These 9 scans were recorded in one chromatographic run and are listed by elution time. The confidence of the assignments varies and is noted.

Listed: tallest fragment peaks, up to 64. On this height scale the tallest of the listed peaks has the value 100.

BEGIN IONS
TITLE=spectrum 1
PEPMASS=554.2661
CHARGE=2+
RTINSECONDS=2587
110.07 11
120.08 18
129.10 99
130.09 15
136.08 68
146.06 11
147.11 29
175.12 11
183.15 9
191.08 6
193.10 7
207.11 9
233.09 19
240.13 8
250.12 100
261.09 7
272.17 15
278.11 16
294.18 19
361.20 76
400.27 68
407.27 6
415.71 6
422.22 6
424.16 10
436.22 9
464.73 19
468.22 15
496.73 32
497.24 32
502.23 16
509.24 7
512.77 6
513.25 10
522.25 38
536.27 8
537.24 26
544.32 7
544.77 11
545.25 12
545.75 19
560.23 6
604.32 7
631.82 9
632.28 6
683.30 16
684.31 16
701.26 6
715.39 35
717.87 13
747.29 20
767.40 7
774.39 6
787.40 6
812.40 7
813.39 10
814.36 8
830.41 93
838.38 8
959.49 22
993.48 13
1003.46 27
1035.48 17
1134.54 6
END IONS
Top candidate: NYDGNHLFK [99%]
Labelled peaks:
| m/z | ion |
|---|---|
| 110.07 | immonium H |
| 120.08 | immonium F |
| 129.10 | y1-H2O |
| 130.09 | y1-NH3 |
| 136.08 | immonium Y |
| 147.11 | y1 |
| 250.12 | a2 |
| 261.09 | b2-NH3 |
| 278.11 | b2 |
| 294.18 | y2 |
| 415.71 | y7++ |
| 424.16 | int DGNH |
| 497.24 | y8++ |
| 544.32 | y4 |
| 545.25 | prec-H2O++ |
| 545.75 | prec-NH3++ |
| 701.26 | b6 |
| 715.39 | y6 |
| 812.40 | y7-H2O |
| 813.39 | y7-NH3 |
| 814.36 | b7 |
| 830.41 | y7 |
| 993.48 | y8 |

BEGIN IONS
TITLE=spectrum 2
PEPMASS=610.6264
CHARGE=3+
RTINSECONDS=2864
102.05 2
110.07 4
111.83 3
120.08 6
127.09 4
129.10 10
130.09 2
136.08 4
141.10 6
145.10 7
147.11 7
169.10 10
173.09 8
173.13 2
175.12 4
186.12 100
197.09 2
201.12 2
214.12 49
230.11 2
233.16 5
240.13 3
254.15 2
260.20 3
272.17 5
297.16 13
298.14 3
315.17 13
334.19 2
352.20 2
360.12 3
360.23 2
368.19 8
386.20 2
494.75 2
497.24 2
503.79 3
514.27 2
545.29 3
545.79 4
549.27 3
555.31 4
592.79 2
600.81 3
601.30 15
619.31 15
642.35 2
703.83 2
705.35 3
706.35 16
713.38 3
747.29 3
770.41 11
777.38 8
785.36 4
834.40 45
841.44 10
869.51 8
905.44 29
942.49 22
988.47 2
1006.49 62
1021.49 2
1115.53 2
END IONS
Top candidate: FLYGNSESQVTEDGKR [90%]
Labelled peaks:
| m/z | ion |
|---|---|
| 102.05 | immonium E |
| 120.08 | immonium F |
| 136.08 | immonium Y |
| 175.12 | y1 |
| 233.16 | a2 |
| 360.23 | y3 |
| 703.83 | y13++ |
| 705.35 | y6 |
| 785.36 | y14++ |
Apparently also in the isolation window: NVTAGASPM[Oxidation]DIK, charge 2, m/z 610.30; its peaks: y1 147.11, b2 214.12, y2 260.20, b3 315.17, b4 386.20, y5 619.31, y6 706.35, y7 777.38, y8 834.40, y9 905.44, y10 1006.49

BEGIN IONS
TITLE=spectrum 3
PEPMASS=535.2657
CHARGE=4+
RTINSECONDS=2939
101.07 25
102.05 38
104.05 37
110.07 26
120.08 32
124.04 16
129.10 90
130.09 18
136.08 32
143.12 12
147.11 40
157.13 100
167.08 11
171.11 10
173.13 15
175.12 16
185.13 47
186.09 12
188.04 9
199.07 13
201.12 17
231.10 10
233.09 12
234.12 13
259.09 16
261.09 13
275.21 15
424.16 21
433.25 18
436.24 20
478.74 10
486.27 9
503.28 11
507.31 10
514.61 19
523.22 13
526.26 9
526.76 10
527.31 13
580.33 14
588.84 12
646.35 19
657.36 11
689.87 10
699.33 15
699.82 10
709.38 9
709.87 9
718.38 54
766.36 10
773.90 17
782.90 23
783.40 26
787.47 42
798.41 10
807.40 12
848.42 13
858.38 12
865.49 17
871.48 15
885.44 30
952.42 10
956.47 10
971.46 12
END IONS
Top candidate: EEILDERAREFAFEEVR [45%] / DNTEIFQFERLM[Oxidation]VHTNK [5%] / anything else [50%]
Different peptides fit this precursor.
Labelled peaks for the first candidate:
| m/z | ion |
|---|---|
| 102.05 | a1 |
| 120.08 | immonium F |
| 175.12 | y1 |
| 231.10 | a2 |
| 259.09 | b2 |
| 478.74 | b8++ |
| 885.44 | b7 |
| 956.47 | b8 |

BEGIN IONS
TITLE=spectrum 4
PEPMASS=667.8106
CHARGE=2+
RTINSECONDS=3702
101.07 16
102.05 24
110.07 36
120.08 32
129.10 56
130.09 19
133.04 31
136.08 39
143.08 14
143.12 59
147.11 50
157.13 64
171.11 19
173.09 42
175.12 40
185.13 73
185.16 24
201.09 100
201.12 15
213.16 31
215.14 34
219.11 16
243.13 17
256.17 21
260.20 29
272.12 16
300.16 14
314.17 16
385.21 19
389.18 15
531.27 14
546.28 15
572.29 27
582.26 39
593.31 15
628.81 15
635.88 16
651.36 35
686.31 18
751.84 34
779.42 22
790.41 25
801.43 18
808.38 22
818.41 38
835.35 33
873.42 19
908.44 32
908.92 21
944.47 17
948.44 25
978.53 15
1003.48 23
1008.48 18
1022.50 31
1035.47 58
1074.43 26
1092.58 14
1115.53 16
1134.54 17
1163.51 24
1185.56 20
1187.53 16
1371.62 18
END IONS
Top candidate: AEVSLDDSNWAK [90%]
Labelled peaks:
| m/z | ion |
|---|---|
| 102.05 | immonium E |
| 129.10 | y1-H2O |
| 130.09 | y1-NH3 |
| 147.11 | y1 |
| 173.09 | a2 |
| 201.09 | b2 |
| 201.12 | y2-NH3 |
| 300.16 | b3 |
| 835.35 | y7 |
| 948.44 | y8 |
| 1035.47 | y9 |
| 1134.54 | y10 |
Apparently also in the isolation window: LAAEIMDAYNEQGGAYKR, charge 3, m/z 667.32; its peaks: y1 175.12, b2 185.13, b3 256.17, b4 385.21, y6 651.36, y7 779.42, y9 1022.50, y10 1185.56, y12 1371.62

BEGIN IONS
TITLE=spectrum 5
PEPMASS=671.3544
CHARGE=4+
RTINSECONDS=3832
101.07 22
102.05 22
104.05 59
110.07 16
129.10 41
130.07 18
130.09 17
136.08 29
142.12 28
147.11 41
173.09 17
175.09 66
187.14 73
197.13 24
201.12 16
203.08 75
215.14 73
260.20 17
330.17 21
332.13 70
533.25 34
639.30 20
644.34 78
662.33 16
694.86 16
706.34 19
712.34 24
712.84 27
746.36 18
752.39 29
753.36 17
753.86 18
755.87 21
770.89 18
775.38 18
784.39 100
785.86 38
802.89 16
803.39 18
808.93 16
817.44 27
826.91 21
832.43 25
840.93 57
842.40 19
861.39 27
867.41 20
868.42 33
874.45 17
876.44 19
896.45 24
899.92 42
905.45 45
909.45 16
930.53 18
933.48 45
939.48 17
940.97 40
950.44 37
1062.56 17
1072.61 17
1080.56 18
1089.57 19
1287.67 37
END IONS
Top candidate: ITATLHVGEGTLTTPTGVTGTQHYVK [90%]
Labelled peaks:
| m/z | ion |
|---|---|
| 101.07 | immonium Q |
| 102.05 | immonium E |
| 110.07 | immonium H |
| 129.10 | y1-H2O |
| 130.09 | y1-NH3 |
| 136.08 | immonium Y |
| 147.11 | y1 |
| 187.14 | a2 |
| 197.13 | b2-H2O |
| 215.14 | b2 |
| 644.34 | y12++ |
| 694.86 | y13++ |
| 832.43 | y7 |
| 933.48 | y8 |
| 1062.56 | b11-H2O |
| 1080.56 | b11 |
| 1089.57 | y10 |
| 1287.67 | y12 |
Apparently also in the isolation window: MAELGTQLAHVDGGVPNM[Oxidation]R, charge 3, m/z 671.32; its peaks: b2 203.08, b3 332.13, y4 533.25, y7 746.36, y8 861.39

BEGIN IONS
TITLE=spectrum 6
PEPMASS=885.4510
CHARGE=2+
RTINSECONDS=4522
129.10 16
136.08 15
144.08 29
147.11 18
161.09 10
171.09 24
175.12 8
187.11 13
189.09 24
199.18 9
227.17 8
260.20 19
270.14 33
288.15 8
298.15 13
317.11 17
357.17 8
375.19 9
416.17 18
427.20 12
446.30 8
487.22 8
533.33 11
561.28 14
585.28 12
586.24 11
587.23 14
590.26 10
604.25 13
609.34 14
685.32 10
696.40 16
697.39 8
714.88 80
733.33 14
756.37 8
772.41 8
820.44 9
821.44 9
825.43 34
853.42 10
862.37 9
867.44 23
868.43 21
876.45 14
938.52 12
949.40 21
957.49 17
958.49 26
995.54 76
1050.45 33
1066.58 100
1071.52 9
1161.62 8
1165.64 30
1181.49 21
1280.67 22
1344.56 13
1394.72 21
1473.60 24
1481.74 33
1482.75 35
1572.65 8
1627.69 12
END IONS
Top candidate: TSVSNDVAGIEYSSVLK isolated at M+1 [90%]
Labelled peaks:
| m/z | ion |
|---|---|
| 129.10 | y1-H2O |
| 136.08 | immonium Y |
| 147.11 | y1 |
| 161.09 | a2 |
| 187.11 | int SV |
| 189.09 | b2 |
| 260.20 | y2 |
| 270.14 | b3-H2O |
| 288.15 | b3 |
| 317.11 | int SND |
| 357.17 | b4-H2O |
| 375.19 | b4 |
| 416.17 | int VSND |
| 446.30 | y4 |
| 533.33 | y5 |
| 586.24 | b6-H2O |
| 587.23 | b6-NH3 |
| 604.25 | b6 |
| 685.32 | b7-H2O |
| 696.40 | y6 |
| 825.43 | y7 |
| 876.45 | prec-NH3++ |
| 938.52 | y8 |
| 995.54 | y9 |
| 1066.58 | y10 |
| 1165.64 | y11 |
| 1280.67 | y12 |
| 1394.72 | y13 |
| 1481.74 | y14 |
| 1482.75 | y14 13C |

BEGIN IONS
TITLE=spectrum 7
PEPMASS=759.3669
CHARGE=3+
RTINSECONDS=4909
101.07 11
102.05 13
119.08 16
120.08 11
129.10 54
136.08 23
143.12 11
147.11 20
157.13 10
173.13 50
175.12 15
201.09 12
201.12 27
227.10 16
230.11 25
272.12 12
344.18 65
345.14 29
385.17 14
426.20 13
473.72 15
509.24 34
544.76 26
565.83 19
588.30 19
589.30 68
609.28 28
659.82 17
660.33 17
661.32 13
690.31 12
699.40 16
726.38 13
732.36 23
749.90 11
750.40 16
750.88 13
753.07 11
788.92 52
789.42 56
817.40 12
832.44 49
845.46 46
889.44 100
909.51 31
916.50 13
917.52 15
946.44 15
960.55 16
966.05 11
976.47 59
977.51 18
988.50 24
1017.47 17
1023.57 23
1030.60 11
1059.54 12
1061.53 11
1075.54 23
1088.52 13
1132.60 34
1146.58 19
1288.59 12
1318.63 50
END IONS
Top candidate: NNFRDAVEAAEAVGATQDELR [90%]
Labelled peaks:
| m/z | ion |
|---|---|
| 101.07 | immonium Q |
| 102.05 | immonium E |
| 120.08 | immonium F |
| 175.12 | y1 |
| 230.11 | int GAT |
| 272.12 | int EAA |
| 345.14 | int TQD |
| 473.72 | b8++ |
| 509.24 | b9++ |
| 544.76 | b10++ |
| 609.28 | b11++ |
| 660.33 | y5 |
| 817.40 | b7 |
| 889.44 | y8 |
| 946.44 | b8 |
| 988.50 | y9 |
| 1017.47 | b9 |
| 1059.54 | y10 |
| 1088.52 | b10 |
| 1288.59 | b12 |

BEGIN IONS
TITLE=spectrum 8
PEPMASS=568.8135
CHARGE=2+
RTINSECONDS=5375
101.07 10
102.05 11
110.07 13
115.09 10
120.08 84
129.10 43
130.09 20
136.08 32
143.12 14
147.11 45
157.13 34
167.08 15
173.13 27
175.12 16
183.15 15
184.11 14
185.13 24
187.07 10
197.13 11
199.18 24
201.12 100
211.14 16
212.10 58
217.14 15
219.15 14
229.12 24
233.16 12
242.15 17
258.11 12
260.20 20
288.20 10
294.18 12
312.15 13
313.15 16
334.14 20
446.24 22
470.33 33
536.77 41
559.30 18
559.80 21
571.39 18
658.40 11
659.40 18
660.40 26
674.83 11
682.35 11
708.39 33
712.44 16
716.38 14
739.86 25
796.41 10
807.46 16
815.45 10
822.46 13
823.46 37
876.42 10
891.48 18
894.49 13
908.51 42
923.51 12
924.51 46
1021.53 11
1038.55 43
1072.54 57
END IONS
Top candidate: DITVSDIVFK [99%]
Labelled peaks:
| m/z | ion |
|---|---|
| 120.08 | immonium F |
| 129.10 | y1-H2O |
| 130.09 | y1-NH3 |
| 147.11 | y1 |
| 201.12 | a2 |
| 229.12 | b2 |
| 294.18 | y2 |
| 312.15 | b3-H2O |
| 446.24 | y8-NH3++ |
| 708.39 | y6 |
| 807.46 | y7 |
| 891.48 | y8-NH3 |
| 908.51 | y8 |
Apparently also in the isolation window: IAGEFLPC[Carbamidomethyl]VFHVSAR, charge 3, m/z 568.29; its peaks: y1 175.12, b2 185.13, b3 242.15, y6 716.38, y7 815.45, y9 1072.54

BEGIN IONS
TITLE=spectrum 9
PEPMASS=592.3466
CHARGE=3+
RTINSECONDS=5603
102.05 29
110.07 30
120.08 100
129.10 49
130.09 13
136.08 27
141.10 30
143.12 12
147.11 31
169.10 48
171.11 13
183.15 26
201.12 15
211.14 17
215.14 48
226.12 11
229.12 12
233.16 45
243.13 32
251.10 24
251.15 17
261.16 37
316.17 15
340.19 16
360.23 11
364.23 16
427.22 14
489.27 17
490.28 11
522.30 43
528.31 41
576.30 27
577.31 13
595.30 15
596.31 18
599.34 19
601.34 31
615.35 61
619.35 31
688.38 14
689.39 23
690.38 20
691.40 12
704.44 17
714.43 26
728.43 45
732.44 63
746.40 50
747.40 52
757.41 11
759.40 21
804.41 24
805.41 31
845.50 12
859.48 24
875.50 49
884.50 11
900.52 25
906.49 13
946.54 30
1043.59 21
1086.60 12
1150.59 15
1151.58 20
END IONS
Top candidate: IHLGPTLPAFLSPNVAK [99%]
Labelled peaks:
| m/z | ion |
|---|---|
| 110.07 | immonium H |
| 120.08 | immonium F |
| 129.10 | y1-H2O |
| 130.09 | y1-NH3 |
| 141.10 | int PA-CO |
| 143.12 | int LG-CO |
| 147.11 | y1 |
| 169.10 | int PA |
| 171.11 | int LG |
| 183.15 | int LP-CO |
| 201.12 | y2-NH3 |
| 211.14 | int LP |
| 215.14 | int TL |
| 251.15 | b2 |
| 316.17 | int PAF |
| 364.23 | b3 |
| 522.30 | y10++ |
| 528.31 | y5 |
| 601.34 | b6-H2O |
| 615.35 | y6 |
| 619.35 | b6 |
| 704.44 | a7 |
| 714.43 | b7-H2O |
| 728.43 | y7 |
| 732.44 | b7 |
| 875.50 | y8 |
| 900.52 | b9 |
| 946.54 | y9 |
| 1043.59 | y10 |
Apparently also in the isolation window: IFPIESPAIDSIEVNK, charge 3, m/z 591.32; its peaks: b2 261.16, y3 360.23, y4 489.27, y6 689.39, y7 804.41

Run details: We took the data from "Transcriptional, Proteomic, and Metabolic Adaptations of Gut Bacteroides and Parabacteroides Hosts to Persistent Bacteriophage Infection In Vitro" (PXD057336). Enzyme used for proteolysis: trypsin. The spectra come from Orbitrap Exploris 480, and fragmentation was by HCD.